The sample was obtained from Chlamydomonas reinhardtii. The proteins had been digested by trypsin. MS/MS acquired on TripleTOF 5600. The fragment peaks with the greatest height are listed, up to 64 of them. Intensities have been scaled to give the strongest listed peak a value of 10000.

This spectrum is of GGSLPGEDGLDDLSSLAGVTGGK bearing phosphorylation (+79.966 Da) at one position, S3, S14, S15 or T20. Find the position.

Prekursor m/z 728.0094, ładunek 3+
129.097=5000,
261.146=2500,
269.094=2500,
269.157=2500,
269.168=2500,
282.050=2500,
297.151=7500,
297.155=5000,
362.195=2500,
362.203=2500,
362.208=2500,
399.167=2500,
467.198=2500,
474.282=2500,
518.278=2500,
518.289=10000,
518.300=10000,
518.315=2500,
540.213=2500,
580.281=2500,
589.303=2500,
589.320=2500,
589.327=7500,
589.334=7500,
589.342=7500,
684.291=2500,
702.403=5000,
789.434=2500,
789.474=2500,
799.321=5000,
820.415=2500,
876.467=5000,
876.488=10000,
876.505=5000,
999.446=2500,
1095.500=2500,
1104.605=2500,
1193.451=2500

The position is S3, as in GGS(ph)LPGEDGLDDLSSLAGVTGGK. Placement on S3 fits b3 at 282.050, y10 at 876.488 and y12 at 1104.605; placement on S14 does not. Compatible with b3 at 282.050, y9 at 789.434 and y10 at 876.488: S3. Not compatible: S15. S3, not T20, is consistent with y6 at 518.289, y7 at 589.327 and y10 at 876.488.

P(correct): 0.99
Interpreted peaks: b3 = 282.050 | b4-H3PO4 = 297.155 | y4 = 362.203 | y6 = 518.289 | b7-H3PO4 = 580.281 | y7 = 589.327 | y8 = 702.403 | y9 = 789.434 | y10 = 876.488 | y12 = 1104.605 | b12 = 1193.451